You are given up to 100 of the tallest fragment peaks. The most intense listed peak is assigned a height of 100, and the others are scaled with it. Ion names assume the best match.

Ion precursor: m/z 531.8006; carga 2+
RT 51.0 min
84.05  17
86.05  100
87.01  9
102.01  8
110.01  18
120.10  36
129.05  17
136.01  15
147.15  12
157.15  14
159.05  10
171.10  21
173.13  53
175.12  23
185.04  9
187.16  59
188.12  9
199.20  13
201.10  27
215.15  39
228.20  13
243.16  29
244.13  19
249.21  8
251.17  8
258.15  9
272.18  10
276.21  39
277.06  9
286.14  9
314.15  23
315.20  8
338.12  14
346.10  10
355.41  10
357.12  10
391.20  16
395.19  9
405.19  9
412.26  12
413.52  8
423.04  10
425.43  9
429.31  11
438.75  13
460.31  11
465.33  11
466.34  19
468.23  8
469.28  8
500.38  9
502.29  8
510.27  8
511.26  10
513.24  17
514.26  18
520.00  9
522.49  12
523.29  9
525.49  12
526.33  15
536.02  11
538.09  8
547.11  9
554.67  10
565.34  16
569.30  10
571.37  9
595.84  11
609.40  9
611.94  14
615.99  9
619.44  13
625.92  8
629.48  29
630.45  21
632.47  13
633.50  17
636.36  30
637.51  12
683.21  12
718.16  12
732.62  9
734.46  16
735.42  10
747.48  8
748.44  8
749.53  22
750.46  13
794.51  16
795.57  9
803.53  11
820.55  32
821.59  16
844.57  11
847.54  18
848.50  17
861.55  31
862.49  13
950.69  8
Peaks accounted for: 136.01 is immonium Y, 157.15 is y1-H2O, 175.12 is y1, 215.15 is a2, 243.16 is b2, 286.14 is a3, 314.15 is b3, 338.12 is y2, 395.19 is y3, 466.34 is y4, 565.34 is y5, 636.36 is y6, 637.51 is y6 iso1, 749.53 is y7, 750.46 is y7 iso1, 820.55 is y8, 821.59 is y8 iso1
Best match: LEALAVAGYR, 0.99
Modifications: none
Chemical formula: C48H79N13O14
Matched intensity: 21%
Bonds covered: 8 of 9
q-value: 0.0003
From protein: Protoheme ferro-lyase, putative (TGME49_258650, S8GLF8)
Organism: Toxoplasma gondii
Residues whose order the peaks leave open: L1-E2

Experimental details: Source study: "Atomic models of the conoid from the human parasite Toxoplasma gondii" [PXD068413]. The sample was prepared from Toxoplasma gondii. For digestion, trypsin was used. The peptides were measured on Orbitrap Eclipse. Fragment tolerance: 0.5 m/z.